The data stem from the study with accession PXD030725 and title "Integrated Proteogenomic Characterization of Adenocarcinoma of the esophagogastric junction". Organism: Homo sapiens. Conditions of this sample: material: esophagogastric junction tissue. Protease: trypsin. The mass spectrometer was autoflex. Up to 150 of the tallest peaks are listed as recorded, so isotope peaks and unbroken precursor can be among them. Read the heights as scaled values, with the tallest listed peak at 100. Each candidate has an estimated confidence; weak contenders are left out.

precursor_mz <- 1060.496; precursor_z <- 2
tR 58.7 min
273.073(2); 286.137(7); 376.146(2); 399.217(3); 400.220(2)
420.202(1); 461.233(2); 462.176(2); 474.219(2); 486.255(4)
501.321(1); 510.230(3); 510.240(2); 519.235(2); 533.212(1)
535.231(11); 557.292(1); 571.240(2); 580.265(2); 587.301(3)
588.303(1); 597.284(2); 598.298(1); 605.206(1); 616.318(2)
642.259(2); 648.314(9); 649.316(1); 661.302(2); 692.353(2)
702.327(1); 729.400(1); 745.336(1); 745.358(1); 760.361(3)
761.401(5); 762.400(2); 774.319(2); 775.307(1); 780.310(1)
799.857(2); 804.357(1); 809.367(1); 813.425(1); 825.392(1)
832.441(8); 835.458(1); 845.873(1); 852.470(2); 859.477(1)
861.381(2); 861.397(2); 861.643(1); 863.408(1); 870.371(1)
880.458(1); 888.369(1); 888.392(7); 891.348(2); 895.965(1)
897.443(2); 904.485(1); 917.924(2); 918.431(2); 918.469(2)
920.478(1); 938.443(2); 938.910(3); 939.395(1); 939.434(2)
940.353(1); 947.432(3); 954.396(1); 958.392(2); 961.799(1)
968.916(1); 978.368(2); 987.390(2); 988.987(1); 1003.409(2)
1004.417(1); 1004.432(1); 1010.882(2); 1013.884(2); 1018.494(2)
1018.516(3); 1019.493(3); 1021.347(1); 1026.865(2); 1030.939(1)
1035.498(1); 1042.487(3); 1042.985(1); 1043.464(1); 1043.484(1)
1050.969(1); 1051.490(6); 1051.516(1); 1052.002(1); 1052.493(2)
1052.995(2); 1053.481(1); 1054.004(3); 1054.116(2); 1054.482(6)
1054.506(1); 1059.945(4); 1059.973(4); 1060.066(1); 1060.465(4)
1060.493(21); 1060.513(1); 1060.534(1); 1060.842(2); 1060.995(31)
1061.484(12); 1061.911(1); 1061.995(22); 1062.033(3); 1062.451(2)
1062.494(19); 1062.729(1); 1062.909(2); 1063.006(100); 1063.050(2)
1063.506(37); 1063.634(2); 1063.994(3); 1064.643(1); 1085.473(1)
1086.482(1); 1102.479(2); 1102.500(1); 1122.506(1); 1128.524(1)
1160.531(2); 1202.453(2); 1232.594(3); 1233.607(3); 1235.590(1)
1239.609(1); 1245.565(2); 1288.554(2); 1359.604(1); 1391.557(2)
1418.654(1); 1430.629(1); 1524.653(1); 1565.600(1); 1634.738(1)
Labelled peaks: b3 286.137; b4 399.217; y4 420.202; b5 486.255; y5 535.231; b6-H2O 597.284; y6 648.314; y6 isotope 649.316; b7 702.327; y7 761.401; y7 isotope 762.400; y16-NH3++ 809.367; y8 832.441; y17++ 861.381; b9-H2O 870.371; b9 888.392; y18++ 917.924; y18++ isotope 918.431; b10 1003.409; b10 isotope 1004.417; y10 1018.516; parent-H2O++ 1051.490; parent++ 1060.493; b11 1102.500; y12 1232.594; y12 isotope 1233.607; b13 1288.554; b14 1359.604; y14 1418.654; y16 1634.738
Call: DLGLSESGEDVN(deam)AAILDESGK - 0.95
Modified residues: deamidation on N12; Formula: C87H142N22O39; Monoisotopic mass: 2118.9805 Da; Explained intensity: 22%; Backbone bonds with an ion: 12 of 20; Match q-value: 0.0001; Source protein: Protein disulfide-isomerase A4 (PDIA4, P13667); Residues: 464-484; Protein's organism: Homo sapiens; Measured neutral mass: 2118.977 Da